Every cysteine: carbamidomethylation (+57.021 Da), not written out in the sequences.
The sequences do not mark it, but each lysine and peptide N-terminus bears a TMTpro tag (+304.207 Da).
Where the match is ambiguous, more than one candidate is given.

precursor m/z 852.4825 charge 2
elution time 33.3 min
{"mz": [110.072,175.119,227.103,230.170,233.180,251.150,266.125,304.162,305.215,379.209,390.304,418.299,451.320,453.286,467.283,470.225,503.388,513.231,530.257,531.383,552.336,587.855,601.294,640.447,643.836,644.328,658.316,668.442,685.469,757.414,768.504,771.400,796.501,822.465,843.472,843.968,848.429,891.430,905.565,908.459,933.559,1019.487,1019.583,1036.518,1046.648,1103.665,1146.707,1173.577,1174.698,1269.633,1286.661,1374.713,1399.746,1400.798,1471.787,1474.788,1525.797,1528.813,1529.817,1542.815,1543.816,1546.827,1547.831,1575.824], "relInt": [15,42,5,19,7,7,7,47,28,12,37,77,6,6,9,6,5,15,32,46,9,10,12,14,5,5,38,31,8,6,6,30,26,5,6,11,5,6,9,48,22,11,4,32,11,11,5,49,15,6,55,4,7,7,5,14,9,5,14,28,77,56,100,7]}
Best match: ILHQHLGAPEER - 99%
Modifications: only the fixed ones
Elemental formula: C69[13C]7H123N21[15N]2O21
Monoisotopic mass: 1702.9439 Da
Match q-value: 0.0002
From protein: Myoferlin (MYOF, Q9NZM1)
Protein's organism: Homo sapiens
Observed mass: 1702.950 Da
Stretches of unproven order: P9-E10
Ion assignments: y1 (175.119) | y2 (304.162) | y4 (530.257) | y5 (601.294) | y6 (658.316) | y7 (771.400) | y8 (908.459) | y9 (1036.518) | y10 (1173.577) | y11 (1286.661) | y11(2+) (643.836) | b1 (418.299) | b2 (531.383) | b3 (668.442) | b4 (796.501) | b5 (933.559) | b6 (1046.648) | b7 (1103.665) | b7(2+) (552.336) | b8 (1174.698) | b8(2+) (587.855) | b10 (1400.798) | y4-NH3 (513.231) | y8-NH3 (891.430) | y9-NH3 (1019.487) | y11-NH3 (1269.633) | a1 (390.304) | a2 (503.388) | a3 (640.447) | a4 (768.504) | a5 (905.565) | a8 (1146.707) | parent-H2O(2+) (843.472) | parent-NH3(2+) (843.968) | internal PE (227.103) | internal LH (251.150) | internal HQ (266.125) | internal LHQ (379.209) | imm H (110.072) | whole tag (305.215)

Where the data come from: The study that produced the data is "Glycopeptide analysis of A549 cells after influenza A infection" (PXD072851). Sample details: organism: Homo sapiens; influenza A virus; strain: A549; material: cells; fraction: F14. Protease: trypsin. Acquired with HCD fragmentation.